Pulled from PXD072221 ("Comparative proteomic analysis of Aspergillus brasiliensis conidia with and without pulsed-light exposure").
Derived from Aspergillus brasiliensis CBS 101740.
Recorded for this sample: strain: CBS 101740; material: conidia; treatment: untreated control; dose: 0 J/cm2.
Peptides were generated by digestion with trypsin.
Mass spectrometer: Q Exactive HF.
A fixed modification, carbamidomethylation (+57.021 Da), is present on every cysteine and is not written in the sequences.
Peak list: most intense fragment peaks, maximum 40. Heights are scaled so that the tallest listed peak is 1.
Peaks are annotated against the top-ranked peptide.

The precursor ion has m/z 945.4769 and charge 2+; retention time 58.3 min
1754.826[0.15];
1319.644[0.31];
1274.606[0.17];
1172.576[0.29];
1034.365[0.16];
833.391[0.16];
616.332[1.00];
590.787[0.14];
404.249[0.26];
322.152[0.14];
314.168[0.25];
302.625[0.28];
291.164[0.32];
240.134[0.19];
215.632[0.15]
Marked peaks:
291.164 y_3+
404.249 y_4+
616.332 y_6+
314.168 b_3+
1274.606 b_11+
Ranking:
- LAEQKFDLDDVPDLSGK [0.90]
Mods: none
Theoretical neutral mass: 1888.9418 Da
Precursor error: -1.4 ppm
Explained intensity: 50%
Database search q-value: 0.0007
Protein match: Retinol dehydrogenase 12 (ASPBRDRAFT_162852, A0A1L9U648)
Residues: 19-35
Species: Aspergillus brasiliensis
Neutral mass: 1888.939 Da
Stretches of unproven order: L1-E3, Q4-V11, P12-D13, S15-K17